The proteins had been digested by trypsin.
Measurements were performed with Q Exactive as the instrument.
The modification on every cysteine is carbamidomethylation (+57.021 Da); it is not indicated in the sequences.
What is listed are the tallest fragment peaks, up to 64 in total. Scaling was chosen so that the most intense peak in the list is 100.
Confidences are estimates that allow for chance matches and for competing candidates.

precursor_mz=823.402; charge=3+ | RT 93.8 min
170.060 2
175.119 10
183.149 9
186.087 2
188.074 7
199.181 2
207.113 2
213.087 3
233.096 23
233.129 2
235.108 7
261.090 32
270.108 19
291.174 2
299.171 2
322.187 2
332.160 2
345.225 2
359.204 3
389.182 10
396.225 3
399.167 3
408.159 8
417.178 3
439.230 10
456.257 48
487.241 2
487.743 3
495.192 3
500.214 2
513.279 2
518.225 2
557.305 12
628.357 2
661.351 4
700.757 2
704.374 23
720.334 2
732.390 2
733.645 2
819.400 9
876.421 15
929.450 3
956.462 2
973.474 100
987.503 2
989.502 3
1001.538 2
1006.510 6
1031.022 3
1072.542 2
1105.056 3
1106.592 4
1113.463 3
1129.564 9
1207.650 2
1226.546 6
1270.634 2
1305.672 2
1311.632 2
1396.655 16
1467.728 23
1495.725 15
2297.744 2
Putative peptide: no confident match
Observed mass: 2467.184 Da